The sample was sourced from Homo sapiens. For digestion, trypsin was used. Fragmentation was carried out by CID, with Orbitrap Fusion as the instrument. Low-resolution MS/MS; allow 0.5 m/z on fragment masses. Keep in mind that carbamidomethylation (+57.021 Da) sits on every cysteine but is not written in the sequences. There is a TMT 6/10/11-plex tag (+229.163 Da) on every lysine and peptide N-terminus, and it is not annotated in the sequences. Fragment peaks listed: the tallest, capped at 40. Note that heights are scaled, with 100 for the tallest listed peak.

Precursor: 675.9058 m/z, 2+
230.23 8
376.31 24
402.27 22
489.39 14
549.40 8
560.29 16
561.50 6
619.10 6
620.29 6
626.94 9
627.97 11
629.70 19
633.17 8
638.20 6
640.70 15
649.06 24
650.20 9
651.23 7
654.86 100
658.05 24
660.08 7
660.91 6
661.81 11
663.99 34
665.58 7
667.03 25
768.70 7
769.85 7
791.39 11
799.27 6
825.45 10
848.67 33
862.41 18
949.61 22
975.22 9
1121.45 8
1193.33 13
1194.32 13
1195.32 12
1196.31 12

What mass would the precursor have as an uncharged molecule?
Result 1349.797 Da; calc: (m/z − 1.00728) × 2.

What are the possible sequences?
GDFELALK
Match probability: 99%

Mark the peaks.
y1 (376.31), b2 (402.27), y2 (489.39), b3 (549.40), y3 (560.29), p-H2O²⁺ (667.03), b5 (791.39), b6 (862.41), y6 (949.61)